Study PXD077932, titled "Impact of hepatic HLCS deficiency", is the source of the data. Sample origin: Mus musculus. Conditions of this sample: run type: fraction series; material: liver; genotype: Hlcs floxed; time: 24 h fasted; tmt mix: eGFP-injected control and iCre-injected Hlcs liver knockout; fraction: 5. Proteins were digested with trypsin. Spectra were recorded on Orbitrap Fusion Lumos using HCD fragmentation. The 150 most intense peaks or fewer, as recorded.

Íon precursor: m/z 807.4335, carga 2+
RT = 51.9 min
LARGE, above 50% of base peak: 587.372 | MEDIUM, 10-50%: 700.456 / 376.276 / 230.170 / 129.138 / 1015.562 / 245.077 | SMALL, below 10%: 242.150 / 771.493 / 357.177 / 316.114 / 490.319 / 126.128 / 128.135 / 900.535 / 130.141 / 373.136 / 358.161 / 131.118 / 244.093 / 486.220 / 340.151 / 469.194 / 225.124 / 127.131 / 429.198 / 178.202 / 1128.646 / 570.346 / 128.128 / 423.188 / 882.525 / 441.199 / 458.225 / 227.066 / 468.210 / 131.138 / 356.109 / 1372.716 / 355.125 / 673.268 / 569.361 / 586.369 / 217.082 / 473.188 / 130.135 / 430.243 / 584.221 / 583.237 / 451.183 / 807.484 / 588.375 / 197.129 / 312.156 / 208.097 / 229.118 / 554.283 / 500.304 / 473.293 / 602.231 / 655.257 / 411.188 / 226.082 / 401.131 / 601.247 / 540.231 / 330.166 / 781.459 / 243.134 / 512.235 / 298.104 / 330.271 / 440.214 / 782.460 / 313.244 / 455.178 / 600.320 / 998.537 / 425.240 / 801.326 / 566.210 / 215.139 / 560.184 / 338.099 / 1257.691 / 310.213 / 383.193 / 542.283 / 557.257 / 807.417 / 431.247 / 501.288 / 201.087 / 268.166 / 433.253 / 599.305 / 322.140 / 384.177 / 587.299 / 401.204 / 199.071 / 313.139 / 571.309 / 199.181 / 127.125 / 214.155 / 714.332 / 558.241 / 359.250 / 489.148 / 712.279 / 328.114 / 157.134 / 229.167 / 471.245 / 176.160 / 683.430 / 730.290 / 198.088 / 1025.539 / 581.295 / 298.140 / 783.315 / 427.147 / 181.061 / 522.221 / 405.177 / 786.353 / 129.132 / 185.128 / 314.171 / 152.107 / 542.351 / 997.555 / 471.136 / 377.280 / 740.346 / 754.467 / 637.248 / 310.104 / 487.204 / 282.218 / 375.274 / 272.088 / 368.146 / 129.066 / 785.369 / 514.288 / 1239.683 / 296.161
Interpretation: LQDEIDEALPNK[+229.1629]
Certainty: 99%
Molecular formula: C67[13C]4H117N16[15N]O25; Mass error: +0.8 ppm; Intensity explained: 81%; Protein's organism: Mus musculus; Residues the ladder does not order: L1-Q2
Identified fragments:
* 126.128 = reporter
* 127.125 = reporter
* 127.131 = reporter
* 128.128 = reporter
* 128.135 = reporter
* 129.132 = reporter
* 129.138 = reporter
* 130.135 = reporter
* 130.141 = reporter
* 131.138 = reporter
* 157.134 = int AL-28
* 185.128 = int AL
* 201.087 = int EA
* 214.155 = a2
* 215.139 = int EI-28
* 217.082 = int DE-28
* 225.124 = b2-17
* 227.066 = int DE-18
* 229.118 = int ID
* 230.170 = whole tag
* 242.150 = b2
* 243.134 = int EI
* 244.093 = int QD
* 245.077 = int DE
* 296.161 = int EAL-18
* 298.104 = int DEA-18
* 314.171 = int EAL
* 316.114 = int DEA
* 340.151 = b3-17
* 355.125 = int QDE-18
* 357.177 = b3
* 358.161 = int DEI
* 359.250 = y1-17
* 373.136 = int QDE
* 376.276 = y1
* 377.280 = y1+i
* 429.198 = int IDEA
* 458.225 = a4
* 468.210 = b4-18
* 469.194 = b4-17
* 473.188 = int DEID
* 473.293 = y2-17
* 486.220 = b4
* 487.204 = int EIDE
* 490.319 = y2
* 569.361 = y3-18
* 570.346 = y3-17
* 571.309 = a5
* 581.295 = b5-18
* 587.372 = y3
* 588.375 = y3+i
* 599.305 = b5
* 683.430 = y4-17
* 700.456 = y4
* 714.332 = b6
* 754.467 = y5-17
* 771.493 = y5
* 882.525 = y6-18
* 900.535 = y6
* 997.555 = y7-18
* 998.537 = y7-17
* 1015.562 = y7
* 1128.646 = y8
* 1239.683 = y9-18
* 1257.691 = y9
* 1372.716 = y10